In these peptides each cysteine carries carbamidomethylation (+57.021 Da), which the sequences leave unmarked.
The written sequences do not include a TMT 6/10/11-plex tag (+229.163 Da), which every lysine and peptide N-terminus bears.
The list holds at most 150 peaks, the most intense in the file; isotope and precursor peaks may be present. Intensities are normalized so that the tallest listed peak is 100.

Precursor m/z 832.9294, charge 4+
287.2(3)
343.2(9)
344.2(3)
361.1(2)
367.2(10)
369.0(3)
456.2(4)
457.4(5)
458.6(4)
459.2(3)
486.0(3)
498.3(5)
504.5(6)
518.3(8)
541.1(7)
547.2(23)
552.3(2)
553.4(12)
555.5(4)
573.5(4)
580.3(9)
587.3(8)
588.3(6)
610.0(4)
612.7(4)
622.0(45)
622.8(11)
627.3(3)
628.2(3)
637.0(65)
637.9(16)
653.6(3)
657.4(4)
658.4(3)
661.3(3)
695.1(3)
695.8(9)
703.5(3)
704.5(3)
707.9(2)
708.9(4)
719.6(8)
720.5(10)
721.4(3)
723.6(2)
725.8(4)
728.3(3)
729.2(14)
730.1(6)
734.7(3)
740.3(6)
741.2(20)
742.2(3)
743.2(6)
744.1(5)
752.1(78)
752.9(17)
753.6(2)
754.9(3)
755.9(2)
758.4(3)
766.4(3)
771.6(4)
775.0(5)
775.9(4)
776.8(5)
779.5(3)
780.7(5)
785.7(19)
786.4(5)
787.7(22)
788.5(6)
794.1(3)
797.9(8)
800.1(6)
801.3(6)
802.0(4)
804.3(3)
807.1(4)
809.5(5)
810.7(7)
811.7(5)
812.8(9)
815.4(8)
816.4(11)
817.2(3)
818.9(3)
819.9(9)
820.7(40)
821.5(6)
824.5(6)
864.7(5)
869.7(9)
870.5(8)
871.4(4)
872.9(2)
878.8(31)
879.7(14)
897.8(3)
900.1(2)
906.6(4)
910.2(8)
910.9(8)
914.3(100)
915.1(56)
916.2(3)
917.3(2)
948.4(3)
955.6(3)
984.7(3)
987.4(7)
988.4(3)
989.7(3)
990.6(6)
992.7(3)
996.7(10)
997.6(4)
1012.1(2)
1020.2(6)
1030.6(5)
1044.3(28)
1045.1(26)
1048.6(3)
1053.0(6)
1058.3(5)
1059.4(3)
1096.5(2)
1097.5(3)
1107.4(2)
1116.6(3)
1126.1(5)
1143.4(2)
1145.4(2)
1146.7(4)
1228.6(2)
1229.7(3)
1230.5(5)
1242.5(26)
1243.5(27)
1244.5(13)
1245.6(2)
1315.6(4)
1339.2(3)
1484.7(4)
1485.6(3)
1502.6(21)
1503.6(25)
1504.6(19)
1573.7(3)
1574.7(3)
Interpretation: LPPRPGCPPAPSISVAPYPSACSLEHWR 99%
PTMs: only the fixed ones | Precursor mass error: +1.1 ppm | Explained intensity: 39% | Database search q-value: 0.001 | Protein: Valine--tRNA ligase, mitochondrial (VARS2, Q5ST30) | Position in protein: 868-895 | Species: Homo sapiens | Neutral mass: 3327.688 Da | Residues the ladder does not order: L1-A10, P11-S12, S14-V15, P17-Y18, S20-A21, C22-S23, W27-R28
Peak identities: b1 or y2-H2O = 343.2, y2 = 361.1, y3 = 498.3, y15(3+) = 587.3, y10(2+) = 622.0, y4 = 627.3, b10(2+) = 637.0, b12(2+) = 729.2, y5 = 740.3, y12(2+) = 752.1, b13(2+) = 785.7, y13(2+) = 787.7, b14-H2O(2+) = 819.9, b15-H2O(2+) = 869.7, b15(2+) = 878.8, b16(2+) = 914.3, y7 = 987.4, y7+i = 988.4, b18(2+) = 1044.3, y9 = 1145.4, y10 = 1242.5, y12 = 1502.6, y13 = 1573.7

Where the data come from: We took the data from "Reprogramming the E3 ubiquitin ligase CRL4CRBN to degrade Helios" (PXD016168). The sample comes from Homo sapiens. Conditions of this sample: run type: fraction series; strain: Jurkat; material: cells; health: T-cell acute lymphoblastic leukemia cell line; time: 4 hours; tmt channels: vehicle (DMSO) x3, ALV1 1 µM, ALV2 1 µM; fraction: 5. Proteins were cut into peptides with trypsin. Fragmentation: CID; instrument: Orbitrap Fusion Lumos. Fragments were measured at unit resolution, so match them within 0.5 m/z.